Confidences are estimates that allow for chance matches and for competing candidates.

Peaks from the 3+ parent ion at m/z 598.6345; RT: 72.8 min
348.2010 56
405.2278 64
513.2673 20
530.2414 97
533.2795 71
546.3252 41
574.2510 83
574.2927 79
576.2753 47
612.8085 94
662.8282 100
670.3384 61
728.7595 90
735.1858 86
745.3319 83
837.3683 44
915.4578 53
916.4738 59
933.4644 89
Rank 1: EDPLHILDVDNQMVR, 90%
Formula: C76H124N22O26S; Matched intensity: 48%; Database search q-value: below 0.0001; Residues the ladder does not order: E1-L4, H5-D8, V9-D10, M13-R15
What each peak is:
348.2010 56 int PLH
405.2278 64 y3
513.2673 20 ?
530.2414 97 ?
533.2795 71 y4
546.3252 41 ?
574.2510 83 b5-H2O
574.2927 79 b10++
576.2753 47 ?
612.8085 94 ?
662.8282 100 ?
670.3384 61 y11++
728.7595 90 ?
735.1858 86 ?
745.3319 83 y6-NH3
837.3683 44 ?
915.4578 53 b8-H2O
916.4738 59 ?
933.4644 89 b8

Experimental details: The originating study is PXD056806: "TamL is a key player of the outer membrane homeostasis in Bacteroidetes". The sample was taken from Flavobacterium johnsoniae. Sample conditions: medium: CYE medium. Protein cleavage by trypsin. Data acquired on timsTOF Pro.